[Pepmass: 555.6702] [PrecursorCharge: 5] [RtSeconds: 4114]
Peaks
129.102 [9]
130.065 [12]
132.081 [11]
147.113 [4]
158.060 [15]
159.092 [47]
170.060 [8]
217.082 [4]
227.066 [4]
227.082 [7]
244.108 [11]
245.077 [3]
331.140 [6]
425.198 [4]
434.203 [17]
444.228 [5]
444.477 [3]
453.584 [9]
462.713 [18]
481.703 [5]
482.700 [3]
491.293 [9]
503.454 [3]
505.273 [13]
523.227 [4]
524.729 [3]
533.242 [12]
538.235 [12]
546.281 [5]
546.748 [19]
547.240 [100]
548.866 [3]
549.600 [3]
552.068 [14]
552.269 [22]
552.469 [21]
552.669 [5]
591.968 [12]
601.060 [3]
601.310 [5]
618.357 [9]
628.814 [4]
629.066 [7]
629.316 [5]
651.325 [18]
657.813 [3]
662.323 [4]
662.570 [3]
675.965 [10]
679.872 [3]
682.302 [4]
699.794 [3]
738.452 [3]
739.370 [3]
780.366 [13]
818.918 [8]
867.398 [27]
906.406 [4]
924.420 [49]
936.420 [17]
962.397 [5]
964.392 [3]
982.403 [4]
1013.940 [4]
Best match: EDEGKEEAIHYDDRAVGELLDRSK - 90%
Monoisotopic mass: 2773.3155 Da
Precursor mass error: -0.3 ppm
Backbone bonds with an ion: 8 of 23
Protein match: Chromodomain-helicase-DNA-binding protein Mi-2 homolog isoform X1 (LOC113504594, A0A7E5WPT3)
Residues: 1234-1257
Protein's organism: Trichoplusia ni
Precursor neutral mass: 2773.315 Da
Fragment annotation: 552.269 precursor-NH3^5, 552.469 precursor-NH3^5 M+1, 552.068 precursor-H2O^5, 505.273 y4, 591.968 y15+++, 453.584 y12+++, 618.357 y5, 129.102 y1-H2O, 818.918 y14++, 552.669 precursor-NH3^5 M+2, 546.281 y14+++, 147.113 y1, 227.066 b2-H2O, 1013.940 b18-NH3++, 217.082 a2, 679.872 y12++, 699.794 b12-H2O++, 739.370 y19+++, 245.077 b2

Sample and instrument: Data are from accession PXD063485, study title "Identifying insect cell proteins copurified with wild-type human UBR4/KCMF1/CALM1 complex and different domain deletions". The sample was prepared from Trichoplusia ni. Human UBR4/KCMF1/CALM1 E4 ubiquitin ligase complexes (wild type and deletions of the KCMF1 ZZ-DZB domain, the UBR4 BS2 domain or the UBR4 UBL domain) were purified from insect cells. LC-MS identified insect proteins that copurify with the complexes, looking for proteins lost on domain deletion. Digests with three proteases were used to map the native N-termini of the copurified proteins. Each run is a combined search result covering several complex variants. Experimental condition: strain: High Five cells; material: purified recombinant human UBR4/KCMF1/CALM1 complex with copurified insect proteins; extract: HisTrap affinity and size-exclusion purification. The peptides come from proteins digested with trypsin. The spectra come from Orbitrap Exploris 480, and fragmentation was by HCD.